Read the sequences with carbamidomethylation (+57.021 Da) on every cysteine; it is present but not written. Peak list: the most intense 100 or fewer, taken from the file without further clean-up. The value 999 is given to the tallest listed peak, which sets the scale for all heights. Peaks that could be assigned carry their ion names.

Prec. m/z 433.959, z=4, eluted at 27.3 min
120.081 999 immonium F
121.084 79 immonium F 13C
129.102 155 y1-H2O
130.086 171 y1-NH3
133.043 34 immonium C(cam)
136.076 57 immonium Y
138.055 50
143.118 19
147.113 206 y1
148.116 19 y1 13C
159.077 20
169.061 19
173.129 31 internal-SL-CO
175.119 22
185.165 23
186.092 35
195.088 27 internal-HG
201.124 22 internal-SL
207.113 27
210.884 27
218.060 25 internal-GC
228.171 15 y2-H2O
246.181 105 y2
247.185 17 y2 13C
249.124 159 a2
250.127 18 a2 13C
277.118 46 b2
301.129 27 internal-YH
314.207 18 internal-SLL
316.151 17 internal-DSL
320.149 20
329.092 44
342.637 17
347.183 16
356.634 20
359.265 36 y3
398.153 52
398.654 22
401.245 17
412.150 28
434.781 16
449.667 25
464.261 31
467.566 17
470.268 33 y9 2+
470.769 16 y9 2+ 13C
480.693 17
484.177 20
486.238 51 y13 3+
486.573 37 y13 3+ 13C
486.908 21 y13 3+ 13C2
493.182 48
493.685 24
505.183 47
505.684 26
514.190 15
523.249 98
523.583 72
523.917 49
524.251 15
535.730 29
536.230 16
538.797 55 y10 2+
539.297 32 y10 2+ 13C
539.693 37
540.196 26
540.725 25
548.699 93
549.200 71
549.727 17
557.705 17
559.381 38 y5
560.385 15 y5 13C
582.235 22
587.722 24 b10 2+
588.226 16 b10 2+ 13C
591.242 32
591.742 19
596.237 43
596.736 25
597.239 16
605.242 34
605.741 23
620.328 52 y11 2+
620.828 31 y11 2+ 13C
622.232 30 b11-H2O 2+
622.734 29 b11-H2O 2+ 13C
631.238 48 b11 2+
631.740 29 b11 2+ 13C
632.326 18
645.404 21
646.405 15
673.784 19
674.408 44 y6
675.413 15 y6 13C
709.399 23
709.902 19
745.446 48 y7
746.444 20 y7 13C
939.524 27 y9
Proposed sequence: FEGCYHGHADSLLVK, probability 0.99
Monoisotopic mass: 1731.8039 Da
Share of listed intensity explained: 64%
Bond coverage: 11 of 14
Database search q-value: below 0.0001
Source protein: Glutamate-1-semialdehyde 2,1-aminomutase (hemL, Q0KDN9)
Location: 138-152
Order not fixed by the main ion series: F1-E2, G3-C4, G7-H8

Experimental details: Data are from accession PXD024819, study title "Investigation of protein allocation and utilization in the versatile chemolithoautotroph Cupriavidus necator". Sample origin: Cupriavidus necator H16. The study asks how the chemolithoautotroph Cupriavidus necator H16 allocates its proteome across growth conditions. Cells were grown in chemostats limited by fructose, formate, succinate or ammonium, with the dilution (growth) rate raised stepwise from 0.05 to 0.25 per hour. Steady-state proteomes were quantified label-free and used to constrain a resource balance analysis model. Experimental condition: strain: H16 (DSM 428); genome: GCA_000009285.2; material: whole cells; setting: chemostat steady state; medium: minimal medium, ammonium limitation (fructose carbon source); dilution rate: 0.25 per hour. The digesting enzyme was trypsin. Precursors were fragmented using HCD; instrument: Q Exactive HF.